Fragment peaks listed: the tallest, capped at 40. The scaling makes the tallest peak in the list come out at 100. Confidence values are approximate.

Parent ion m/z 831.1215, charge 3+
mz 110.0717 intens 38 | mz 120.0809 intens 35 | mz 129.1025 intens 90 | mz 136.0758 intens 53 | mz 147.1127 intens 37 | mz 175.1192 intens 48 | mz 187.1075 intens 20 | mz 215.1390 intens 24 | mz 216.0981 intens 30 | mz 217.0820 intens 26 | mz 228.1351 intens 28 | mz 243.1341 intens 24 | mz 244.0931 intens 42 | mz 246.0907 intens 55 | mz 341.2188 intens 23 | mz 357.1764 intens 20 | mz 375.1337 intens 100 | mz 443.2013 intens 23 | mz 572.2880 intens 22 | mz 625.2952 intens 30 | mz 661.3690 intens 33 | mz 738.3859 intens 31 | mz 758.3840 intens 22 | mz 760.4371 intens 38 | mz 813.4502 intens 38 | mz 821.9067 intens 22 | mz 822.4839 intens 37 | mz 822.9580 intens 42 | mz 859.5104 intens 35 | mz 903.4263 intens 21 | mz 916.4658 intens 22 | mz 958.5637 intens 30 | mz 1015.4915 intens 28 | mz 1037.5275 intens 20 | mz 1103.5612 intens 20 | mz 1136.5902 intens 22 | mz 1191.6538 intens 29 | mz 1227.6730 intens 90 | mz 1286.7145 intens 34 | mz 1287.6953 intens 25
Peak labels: 1227.6730 y12, 175.1192 y1, 760.4371 y7, 110.0717 immonium H, 859.5104 y8, 661.3690 y6, 738.3859 b7, 958.5637 y9, 625.2952 b6, 217.0820 b2, 1136.5902 b11, 758.3840 b15-H2O^2, 1037.5275 b10
Ranking:
1. SESIAHILEGVKPGDVVVTTGQVR - 0.90
Modifications: none
Precursor mass error: -0.6 ppm
Bonds covered: 11 of 23
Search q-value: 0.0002
Neutral mass: 2490.343 Da
Order not shown by the fragments: S1-E2, S3-H6, L8-G10, P13-D15, T19-V23

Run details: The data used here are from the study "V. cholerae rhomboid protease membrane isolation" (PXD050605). The sample comes from Vibrio cholerae O1 biovar El Tor str. N16961. The sample: strain: N16961; material: membrane fraction; fraction: gel band 10. The proteins were cleaved with trypsin. Instrument used: Orbitrap Fusion Lumos.